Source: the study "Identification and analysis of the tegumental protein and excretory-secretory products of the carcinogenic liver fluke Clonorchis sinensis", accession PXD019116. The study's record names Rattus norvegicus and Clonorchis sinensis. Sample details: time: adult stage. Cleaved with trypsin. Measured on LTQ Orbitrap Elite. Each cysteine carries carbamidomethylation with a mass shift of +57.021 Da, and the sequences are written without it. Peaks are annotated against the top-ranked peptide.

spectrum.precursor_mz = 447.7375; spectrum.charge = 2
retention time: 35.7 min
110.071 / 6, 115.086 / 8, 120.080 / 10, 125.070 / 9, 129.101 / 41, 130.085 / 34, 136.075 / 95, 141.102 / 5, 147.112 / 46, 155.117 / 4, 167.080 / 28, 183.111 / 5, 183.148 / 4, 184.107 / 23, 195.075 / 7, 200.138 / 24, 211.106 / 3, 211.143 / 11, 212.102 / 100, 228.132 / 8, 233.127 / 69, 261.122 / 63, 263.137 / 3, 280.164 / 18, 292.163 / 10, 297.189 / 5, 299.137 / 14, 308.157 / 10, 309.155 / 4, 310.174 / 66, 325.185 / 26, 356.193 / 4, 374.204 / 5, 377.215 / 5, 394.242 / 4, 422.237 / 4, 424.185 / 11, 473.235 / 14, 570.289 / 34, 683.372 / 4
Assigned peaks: [(147.112, "y1 +K"), (310.174, "y2 +Y"), (570.289, "y4 +YP"), (683.372, "y5 +I"), (212.102, "b2 +NP"), (325.185, "b3 +I"), (129.101, "y1-H2O"), (130.085, "y1-NH3"), (292.163, "y2-H2O"), (195.075, "b2-NH3"), (308.157, "b3-NH3"), (184.107, "a2"), (297.189, "a3"), (183.148, "int PI-CO"), (211.143, "int PI"), (233.127, "int YP-CO"), (261.122, "int YP"), (374.204, "int PIY"), (424.185, "int YPY"), (136.075, "Imm-Y")]
Likeliest peptide: NPIYPYK, 85%; alternatively NPIPYYK, 5%
The peaks leave doubt about the order of one residue pair.
Chemical formula: C44H63N9O11
Calculated monoisotopic mass: 893.4647 Da
Mass error: -4.8 ppm
Cleavages seen: 4 of 6
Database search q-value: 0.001
Species: Clonorchis sinensis
Precursor neutral mass: 893.460 Da